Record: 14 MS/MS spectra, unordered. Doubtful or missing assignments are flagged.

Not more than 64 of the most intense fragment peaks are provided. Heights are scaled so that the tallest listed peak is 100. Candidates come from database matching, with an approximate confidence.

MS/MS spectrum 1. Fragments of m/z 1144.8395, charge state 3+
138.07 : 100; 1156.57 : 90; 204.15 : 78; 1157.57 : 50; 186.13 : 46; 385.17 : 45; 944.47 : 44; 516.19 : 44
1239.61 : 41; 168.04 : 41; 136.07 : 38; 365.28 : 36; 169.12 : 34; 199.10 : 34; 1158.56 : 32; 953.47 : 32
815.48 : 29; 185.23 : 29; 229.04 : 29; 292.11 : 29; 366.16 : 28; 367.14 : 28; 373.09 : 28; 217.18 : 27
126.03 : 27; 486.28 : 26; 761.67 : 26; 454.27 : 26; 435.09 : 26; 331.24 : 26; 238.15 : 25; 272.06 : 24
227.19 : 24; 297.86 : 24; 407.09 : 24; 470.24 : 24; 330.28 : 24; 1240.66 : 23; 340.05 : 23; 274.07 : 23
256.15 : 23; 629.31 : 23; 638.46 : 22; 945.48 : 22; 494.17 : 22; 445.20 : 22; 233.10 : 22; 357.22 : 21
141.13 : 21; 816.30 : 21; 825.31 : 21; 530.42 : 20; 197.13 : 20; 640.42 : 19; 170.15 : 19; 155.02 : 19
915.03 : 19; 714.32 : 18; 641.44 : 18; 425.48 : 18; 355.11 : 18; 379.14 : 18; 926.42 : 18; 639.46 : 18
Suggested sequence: no peptide assigned
Precursor neutral mass: 3431.497 Da

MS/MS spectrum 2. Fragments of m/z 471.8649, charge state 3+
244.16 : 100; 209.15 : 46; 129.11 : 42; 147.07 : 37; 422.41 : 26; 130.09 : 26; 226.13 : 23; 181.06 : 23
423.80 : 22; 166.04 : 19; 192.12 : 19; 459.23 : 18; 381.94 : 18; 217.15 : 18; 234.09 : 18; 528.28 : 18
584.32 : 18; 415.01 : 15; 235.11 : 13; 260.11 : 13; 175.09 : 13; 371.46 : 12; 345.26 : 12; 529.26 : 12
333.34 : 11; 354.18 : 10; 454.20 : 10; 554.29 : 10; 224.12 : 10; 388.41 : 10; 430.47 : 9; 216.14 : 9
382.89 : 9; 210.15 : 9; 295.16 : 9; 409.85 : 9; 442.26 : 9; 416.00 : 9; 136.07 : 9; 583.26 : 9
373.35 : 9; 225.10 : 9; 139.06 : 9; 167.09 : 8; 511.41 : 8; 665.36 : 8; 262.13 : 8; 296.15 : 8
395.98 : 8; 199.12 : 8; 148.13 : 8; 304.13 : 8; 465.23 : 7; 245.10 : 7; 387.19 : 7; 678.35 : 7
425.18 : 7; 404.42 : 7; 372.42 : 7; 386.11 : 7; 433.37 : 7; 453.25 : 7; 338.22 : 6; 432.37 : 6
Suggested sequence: unidentified
Precursor neutral mass: 1412.573 Da

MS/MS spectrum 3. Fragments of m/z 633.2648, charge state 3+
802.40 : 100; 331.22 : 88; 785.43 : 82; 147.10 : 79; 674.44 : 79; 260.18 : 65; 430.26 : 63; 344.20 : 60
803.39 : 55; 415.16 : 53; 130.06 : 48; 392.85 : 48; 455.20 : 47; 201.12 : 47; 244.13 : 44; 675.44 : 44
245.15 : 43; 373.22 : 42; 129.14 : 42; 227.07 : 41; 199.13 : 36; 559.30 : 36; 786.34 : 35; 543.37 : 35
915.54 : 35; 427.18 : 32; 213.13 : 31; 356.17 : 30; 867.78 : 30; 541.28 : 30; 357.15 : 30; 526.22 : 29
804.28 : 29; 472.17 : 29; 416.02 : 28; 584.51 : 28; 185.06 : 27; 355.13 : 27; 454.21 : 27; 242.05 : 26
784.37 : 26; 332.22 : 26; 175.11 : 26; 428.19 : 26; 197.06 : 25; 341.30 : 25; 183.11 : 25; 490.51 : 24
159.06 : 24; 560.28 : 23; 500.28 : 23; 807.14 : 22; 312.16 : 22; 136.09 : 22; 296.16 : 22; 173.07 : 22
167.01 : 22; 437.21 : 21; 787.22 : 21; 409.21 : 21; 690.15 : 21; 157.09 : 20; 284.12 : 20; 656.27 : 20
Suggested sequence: KDSVLY[Phospho]VTGFS[Phospho]GS[Phospho]GLK
Probability: 40%
Not ruled out: KDSVLY[Phospho]VT[Phospho]GFSGS[Phospho]GLK (prob. 20%); KDSVLY[Phospho]VT[Phospho]GFS[Phospho]GSGLK (prob. 15%); KDSVLYVT[Phospho]GFS[Phospho]GS[Phospho]GLK (prob. 15%)
Precursor neutral mass: 1896.773 Da
Explained peaks (first sequence):
331.22,b(3)
147.10,y(1)
260.18,y(2)
430.26,b(4)
244.13,b(2)
129.14,y(1)-H2O
543.37,b(5)
541.28,y(5)
784.37,y(13)^2

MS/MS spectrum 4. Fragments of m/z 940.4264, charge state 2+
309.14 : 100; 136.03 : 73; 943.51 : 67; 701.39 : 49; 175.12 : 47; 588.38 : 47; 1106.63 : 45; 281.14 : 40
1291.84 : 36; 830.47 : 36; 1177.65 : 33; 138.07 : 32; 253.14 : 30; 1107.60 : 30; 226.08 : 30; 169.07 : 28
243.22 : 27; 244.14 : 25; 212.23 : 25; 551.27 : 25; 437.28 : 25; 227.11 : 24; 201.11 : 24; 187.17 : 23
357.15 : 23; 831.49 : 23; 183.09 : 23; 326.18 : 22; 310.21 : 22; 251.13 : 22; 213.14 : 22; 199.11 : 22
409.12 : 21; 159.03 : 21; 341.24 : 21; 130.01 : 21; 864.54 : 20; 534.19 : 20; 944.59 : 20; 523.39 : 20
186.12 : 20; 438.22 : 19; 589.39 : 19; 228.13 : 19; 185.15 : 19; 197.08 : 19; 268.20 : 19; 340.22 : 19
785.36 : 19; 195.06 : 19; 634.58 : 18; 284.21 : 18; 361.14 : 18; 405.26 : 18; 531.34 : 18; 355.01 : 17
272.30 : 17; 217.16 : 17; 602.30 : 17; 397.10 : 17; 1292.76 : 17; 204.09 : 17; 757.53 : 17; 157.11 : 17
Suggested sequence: QFEES[Phospho]ELYALQERR with an M+2 precursor
Probability: 98%
Modified residues: phosphorylation on S5
Formula: C78H121N22O30P
Monoisotopic mass: 1876.8357 Da
Precursor neutral mass: 1878.838 Da (M+2 peak)
Explained peaks:
136.03,Imm-Y
943.51,b(7)
701.39,b(5)
175.12,y(1)
588.38,y(4)
1106.63,b(8)
830.47,b(6)
1177.65,y(9) or b(9)
1107.60,b(8) M+1
831.49,b(6) M+1
534.19,b(4)
944.59,b(7) M+1
589.39,y(4) M+1
405.26,b(3)

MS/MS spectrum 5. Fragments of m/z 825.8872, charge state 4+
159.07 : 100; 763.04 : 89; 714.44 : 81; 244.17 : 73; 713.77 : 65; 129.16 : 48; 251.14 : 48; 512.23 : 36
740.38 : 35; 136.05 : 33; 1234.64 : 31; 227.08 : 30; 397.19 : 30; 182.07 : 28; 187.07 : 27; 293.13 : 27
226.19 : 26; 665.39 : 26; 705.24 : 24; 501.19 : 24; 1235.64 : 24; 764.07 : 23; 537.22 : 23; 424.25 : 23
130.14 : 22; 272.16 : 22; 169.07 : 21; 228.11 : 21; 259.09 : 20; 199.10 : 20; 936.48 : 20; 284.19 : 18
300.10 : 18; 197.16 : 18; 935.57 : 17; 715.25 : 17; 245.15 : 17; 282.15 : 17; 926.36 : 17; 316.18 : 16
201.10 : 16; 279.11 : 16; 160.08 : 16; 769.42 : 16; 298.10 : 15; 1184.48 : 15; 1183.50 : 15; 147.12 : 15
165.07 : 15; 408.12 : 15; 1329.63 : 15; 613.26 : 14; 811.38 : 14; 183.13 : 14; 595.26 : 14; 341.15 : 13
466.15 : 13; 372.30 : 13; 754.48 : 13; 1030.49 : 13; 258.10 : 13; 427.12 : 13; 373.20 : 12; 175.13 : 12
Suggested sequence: none found
Precursor neutral mass: 3299.520 Da

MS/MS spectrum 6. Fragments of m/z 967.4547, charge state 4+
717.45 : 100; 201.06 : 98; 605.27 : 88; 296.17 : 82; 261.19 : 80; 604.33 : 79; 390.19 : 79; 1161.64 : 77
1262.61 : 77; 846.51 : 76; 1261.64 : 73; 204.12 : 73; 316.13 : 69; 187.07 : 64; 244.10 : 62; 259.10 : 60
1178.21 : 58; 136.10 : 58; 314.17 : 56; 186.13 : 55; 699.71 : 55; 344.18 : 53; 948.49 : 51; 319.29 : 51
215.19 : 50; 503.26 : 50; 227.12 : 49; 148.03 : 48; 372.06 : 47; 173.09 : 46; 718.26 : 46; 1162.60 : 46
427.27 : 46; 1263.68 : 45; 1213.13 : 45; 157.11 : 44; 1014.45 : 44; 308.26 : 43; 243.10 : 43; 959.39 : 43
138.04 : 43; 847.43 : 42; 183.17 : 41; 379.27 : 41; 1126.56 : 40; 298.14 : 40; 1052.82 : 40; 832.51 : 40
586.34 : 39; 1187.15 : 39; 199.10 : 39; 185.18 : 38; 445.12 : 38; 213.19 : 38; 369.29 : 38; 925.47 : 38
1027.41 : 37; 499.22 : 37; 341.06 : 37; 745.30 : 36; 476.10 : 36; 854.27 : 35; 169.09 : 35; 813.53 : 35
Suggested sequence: none found
Precursor neutral mass: 3865.790 Da

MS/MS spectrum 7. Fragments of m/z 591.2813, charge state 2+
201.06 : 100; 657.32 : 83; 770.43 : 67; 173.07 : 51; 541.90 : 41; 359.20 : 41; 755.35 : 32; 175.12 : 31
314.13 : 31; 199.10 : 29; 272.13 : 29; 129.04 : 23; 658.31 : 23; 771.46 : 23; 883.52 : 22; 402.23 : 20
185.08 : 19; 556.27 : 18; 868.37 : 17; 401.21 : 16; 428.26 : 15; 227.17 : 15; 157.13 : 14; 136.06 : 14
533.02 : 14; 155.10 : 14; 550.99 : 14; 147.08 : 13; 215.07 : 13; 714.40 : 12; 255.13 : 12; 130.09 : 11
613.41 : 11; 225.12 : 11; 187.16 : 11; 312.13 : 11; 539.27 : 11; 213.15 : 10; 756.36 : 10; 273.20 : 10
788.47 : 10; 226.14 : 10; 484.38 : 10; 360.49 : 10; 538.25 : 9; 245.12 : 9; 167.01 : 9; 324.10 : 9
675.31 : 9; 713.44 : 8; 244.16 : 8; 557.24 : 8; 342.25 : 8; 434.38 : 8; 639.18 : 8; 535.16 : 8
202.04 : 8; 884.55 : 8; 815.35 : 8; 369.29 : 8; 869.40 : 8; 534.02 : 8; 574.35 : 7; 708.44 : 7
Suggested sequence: [Acetyl]-ASGTKLT[Phospho]EPR
Probability: 95%
Modified residues: acetylation on the N-terminus and phosphorylation on T7
Formula: C46H81N14O20P
Monoisotopic mass: 1180.5489 Da
Precursor neutral mass: 1180.548 Da
Explained peaks:
201.06,b(2)
173.07,a(2)
541.90,prec-H3PO4^2
359.20,b(4)
175.12,y(1)
272.13,y(2)
883.52,y(8)-H3PO4
401.21,y(3)
157.13,y(1)-H2O
255.13,y(2)-NH3
884.55,y(8)-H3PO4 M+1

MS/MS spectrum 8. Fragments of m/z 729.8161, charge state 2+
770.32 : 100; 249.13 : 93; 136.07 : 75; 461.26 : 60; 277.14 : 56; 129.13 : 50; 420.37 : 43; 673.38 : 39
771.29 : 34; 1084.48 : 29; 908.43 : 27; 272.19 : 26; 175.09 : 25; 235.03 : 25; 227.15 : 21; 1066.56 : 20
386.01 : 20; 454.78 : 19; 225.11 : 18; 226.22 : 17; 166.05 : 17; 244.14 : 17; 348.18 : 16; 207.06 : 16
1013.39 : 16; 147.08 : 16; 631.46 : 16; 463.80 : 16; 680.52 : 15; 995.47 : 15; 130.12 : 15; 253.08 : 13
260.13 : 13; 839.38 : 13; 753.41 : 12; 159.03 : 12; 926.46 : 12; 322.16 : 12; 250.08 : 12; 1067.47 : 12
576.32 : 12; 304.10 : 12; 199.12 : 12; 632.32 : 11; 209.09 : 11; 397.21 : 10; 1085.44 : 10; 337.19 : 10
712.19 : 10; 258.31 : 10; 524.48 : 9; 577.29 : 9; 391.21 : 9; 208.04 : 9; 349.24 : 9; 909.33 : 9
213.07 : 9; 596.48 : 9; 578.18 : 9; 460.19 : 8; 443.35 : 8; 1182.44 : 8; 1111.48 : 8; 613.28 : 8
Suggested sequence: IYASSS[Phospho]PPDTGQR
Probability: 95%
Modified residues: phosphorylation on S6
Formula: C58H92N17O25P
Monoisotopic mass: 1457.6188 Da
Precursor neutral mass: 1457.618 Da
Explained peaks:
770.32,y(7)
249.13,a(2)
136.07,Imm-Y
461.26,y(4)
277.14,b(2)
420.37,y(8)-H3PO4^2
673.38,y(6)
771.29,y(7) M+1
1084.48,y(11)-H3PO4
175.09,y(1)
348.18,b(3)
1013.39,y(10)-H3PO4
839.38,y(8)-H3PO4
926.46,y(9)-H3PO4
576.32,y(5)
1085.44,y(11)-H3PO4 M+1
337.19,y(6)^2
1182.44,y(11)
1111.48,y(10)

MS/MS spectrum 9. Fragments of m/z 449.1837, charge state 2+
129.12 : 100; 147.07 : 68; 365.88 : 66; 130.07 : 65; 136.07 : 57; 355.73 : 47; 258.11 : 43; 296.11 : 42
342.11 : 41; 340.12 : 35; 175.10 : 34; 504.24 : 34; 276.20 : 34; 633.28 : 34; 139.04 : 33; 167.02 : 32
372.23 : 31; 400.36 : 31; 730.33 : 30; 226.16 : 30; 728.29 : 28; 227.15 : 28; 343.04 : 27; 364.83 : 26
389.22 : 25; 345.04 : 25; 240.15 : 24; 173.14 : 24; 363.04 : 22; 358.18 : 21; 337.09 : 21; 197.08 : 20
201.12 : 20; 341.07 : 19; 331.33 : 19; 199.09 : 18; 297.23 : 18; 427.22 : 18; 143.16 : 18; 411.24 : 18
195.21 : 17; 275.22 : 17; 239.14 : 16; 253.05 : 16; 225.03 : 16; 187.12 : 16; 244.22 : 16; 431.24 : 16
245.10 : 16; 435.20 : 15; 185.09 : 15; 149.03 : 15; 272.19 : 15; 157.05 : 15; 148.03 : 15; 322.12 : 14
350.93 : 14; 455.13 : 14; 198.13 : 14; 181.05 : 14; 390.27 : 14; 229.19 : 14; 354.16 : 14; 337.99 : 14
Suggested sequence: S[Phospho]PEDLEK
Probability: 99%
Modified residues: phosphorylation on S1
Formula: C34H57N8O18P
Monoisotopic mass: 896.3528 Da
Precursor neutral mass: 896.353 Da
Explained peaks:
129.12,y(1)-H2O
147.07,y(1)
365.88,y(6)^2
296.11,b(3)-H3PO4
504.24,y(4)
276.20,y(2)
633.28,y(5)
167.02,b(2)-H3PO4
400.36,prec-H3PO4^2
730.33,y(6)
389.22,y(3)

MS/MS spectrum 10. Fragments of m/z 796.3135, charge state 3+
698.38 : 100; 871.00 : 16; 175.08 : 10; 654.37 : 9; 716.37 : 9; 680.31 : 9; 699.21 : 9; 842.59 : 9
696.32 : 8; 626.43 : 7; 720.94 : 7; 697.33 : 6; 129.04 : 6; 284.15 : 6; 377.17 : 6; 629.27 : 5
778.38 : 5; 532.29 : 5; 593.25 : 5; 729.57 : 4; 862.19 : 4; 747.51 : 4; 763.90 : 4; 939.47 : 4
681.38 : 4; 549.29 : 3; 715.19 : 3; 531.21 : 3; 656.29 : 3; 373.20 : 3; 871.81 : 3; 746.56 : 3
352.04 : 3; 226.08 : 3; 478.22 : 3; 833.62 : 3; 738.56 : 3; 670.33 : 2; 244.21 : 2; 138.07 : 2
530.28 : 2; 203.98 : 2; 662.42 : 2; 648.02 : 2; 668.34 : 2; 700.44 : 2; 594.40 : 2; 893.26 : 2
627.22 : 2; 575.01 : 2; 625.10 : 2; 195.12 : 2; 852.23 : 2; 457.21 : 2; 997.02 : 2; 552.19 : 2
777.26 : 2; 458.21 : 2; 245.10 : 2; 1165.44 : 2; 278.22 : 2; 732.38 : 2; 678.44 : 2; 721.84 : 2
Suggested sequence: GAPADHGPEGSGGERHS[Phospho]DTDSDR
Probability: 70%
Not ruled out: GAPADHGPEGS[Phospho]GGERHSDTDSDR (prob. 15%); GAPADHGPEGSGGERHSDT[Phospho]DSDR (prob. 10%)
Precursor neutral mass: 2385.919 Da
Explained peaks (first sequence):
871.00,y(17)-H3PO4^2
175.08,y(1)
842.59,y(16)-H3PO4^2 or y(15)^2
129.04,b(2)
377.17,y(3)
778.38,y(14)^2
593.25,y(5)
729.57,y(14)-H3PO4^2
549.29,b(6)
531.21,b(6)-H2O
226.08,b(3)
594.40,y(5) M+1
777.26,y(7)-H3PO4

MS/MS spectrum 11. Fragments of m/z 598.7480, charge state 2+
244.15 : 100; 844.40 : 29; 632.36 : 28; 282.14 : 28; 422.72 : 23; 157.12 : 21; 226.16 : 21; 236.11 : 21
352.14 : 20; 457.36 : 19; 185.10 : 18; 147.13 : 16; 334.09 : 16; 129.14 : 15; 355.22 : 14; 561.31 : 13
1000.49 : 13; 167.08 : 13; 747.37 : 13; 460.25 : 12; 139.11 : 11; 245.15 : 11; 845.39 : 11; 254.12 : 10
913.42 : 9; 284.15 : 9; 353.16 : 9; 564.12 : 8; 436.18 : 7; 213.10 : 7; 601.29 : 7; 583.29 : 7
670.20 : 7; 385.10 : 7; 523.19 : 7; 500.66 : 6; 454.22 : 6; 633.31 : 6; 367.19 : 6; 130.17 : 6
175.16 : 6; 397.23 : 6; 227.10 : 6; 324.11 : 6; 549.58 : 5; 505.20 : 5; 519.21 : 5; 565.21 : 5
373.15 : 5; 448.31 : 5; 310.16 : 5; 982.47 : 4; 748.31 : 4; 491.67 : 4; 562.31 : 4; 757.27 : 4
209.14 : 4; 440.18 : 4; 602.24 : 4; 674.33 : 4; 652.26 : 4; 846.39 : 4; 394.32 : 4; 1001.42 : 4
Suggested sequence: SPS[Phospho]ISFS[Phospho]RR
Probability: 75%
Not ruled out: SPS[Phospho]IS[Phospho]FSRR (prob. 15%)
Precursor neutral mass: 1195.481 Da
Explained peaks (first sequence):
157.12,a(2) or y(1)-H2O
352.14,b(3)
185.10,b(2)
334.09,b(3)-H2O
167.08,b(2)-H2O
747.37,y(6)-H3PO4
254.12,b(3)-H3PO4
601.29,b(6)-H3PO4
454.22,b(5)-H3PO4
367.19,b(4)-H3PO4
175.16,y(1)
324.11,a(3)
748.31,y(6)-H3PO4 M+1

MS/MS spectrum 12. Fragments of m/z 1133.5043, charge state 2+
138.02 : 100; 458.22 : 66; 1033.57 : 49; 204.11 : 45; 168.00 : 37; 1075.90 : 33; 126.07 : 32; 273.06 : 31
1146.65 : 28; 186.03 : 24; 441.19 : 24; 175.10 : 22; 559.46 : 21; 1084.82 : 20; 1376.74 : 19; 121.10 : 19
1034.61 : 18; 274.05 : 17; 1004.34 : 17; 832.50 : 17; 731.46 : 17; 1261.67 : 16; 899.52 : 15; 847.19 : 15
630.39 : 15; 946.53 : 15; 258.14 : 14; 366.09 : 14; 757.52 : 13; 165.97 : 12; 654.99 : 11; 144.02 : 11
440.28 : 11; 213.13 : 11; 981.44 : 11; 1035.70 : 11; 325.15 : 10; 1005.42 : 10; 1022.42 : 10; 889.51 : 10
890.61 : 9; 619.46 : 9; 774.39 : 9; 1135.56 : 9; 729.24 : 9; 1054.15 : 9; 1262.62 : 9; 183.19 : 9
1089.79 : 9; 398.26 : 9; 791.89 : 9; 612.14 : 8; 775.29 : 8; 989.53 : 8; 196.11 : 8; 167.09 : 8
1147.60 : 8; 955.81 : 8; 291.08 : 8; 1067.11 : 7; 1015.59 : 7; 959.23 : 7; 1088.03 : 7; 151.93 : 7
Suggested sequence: EAGLSQS[Phospho]HDDLSNTTATPSVR
Probability: 55%
Not ruled out: EAGLS[Phospho]QSHDDLSNTTATPSVR (prob. 40%)
Precursor neutral mass: 2264.994 Da
Explained peaks (first sequence):
458.22,b(5) or y(4)
1033.57,y(10)
1146.65,y(11)
441.19,y(4)-NH3 or b(5)-NH3
175.10,y(1)
559.46,y(5)
1084.82,prec-H3PO4^2
1376.74,y(13)
1034.61,y(10) M+1
832.50,y(8)
731.46,y(7)
1261.67,y(12)
899.52,y(17)-H3PO4^2
630.39,y(6)
946.53,y(9)
258.14,b(3)
757.52,y(14)^2
440.28,b(5)-H2O or y(4)-H2O
1005.42,b(9)
1022.42,b(10)-H3PO4
1135.56,b(11)-H3PO4
1262.62,y(12) M+1
183.19,b(2)-H2O
791.89,y(15)-H3PO4^2
1147.60,y(11) M+1
955.81,y(18)-H3PO4^2
1015.59,y(10)-H2O

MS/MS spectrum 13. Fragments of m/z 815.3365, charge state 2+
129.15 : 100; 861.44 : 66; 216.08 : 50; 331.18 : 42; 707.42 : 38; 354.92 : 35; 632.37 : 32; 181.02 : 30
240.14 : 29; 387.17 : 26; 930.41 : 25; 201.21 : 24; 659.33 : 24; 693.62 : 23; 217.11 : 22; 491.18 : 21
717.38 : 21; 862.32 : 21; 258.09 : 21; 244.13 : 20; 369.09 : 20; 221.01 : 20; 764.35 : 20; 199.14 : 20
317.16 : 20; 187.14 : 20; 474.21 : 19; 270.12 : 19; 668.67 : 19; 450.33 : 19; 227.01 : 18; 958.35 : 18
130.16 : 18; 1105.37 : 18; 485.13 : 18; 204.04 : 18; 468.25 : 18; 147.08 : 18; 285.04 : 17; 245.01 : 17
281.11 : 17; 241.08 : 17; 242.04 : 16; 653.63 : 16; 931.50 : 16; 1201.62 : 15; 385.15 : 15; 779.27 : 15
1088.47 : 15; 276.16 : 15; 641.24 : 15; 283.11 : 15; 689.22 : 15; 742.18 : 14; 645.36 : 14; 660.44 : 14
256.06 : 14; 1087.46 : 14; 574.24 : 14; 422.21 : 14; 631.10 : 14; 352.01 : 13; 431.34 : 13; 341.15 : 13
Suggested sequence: SQDATVS[Phospho]PGSEQSEK
Probability: 70%
Not ruled out: SQDAT[Phospho]VSPGSEQSEK (prob. 25%)
Precursor neutral mass: 1628.658 Da
Explained peaks (first sequence):
129.15,y(1)-H2O
861.44,y(8)
216.08,b(2)
331.18,b(3)
707.42,y(6)
930.41,y(9)-H3PO4
491.18,y(4)
862.32,y(8) M+1
764.35,y(7)
199.14,b(2)-NH3
474.21,y(4)-NH3
485.13,b(5)-H2O
147.08,y(1)
931.50,y(9)-H3PO4 M+1
1201.62,y(12)-H3PO4
385.15,b(4)-NH3
276.16,y(2)
574.24,a(6)
431.34,y(8)^2

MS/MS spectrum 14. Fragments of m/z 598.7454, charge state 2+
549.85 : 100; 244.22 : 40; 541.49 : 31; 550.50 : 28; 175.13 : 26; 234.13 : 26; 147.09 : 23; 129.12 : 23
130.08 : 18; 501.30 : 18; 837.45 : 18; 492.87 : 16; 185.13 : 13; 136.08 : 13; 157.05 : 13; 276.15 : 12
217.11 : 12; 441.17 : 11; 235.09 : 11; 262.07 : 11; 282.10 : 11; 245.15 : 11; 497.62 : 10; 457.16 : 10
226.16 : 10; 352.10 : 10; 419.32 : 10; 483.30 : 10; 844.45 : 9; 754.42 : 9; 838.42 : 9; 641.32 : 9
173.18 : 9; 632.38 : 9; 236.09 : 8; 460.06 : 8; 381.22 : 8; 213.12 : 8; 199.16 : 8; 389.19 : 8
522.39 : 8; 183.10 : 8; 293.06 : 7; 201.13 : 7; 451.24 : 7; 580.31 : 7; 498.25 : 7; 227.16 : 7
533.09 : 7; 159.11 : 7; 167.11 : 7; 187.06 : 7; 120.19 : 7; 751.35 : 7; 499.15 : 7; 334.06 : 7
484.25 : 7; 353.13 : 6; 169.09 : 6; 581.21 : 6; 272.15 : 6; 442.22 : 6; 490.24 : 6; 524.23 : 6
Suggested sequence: unassigned
Precursor neutral mass: 1195.476 Da

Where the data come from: The analysed material came from Mus musculus. Instrument of acquisition: Orbitrap Fusion Lumos. MS2 resolution: low (0.5 m/z tolerance).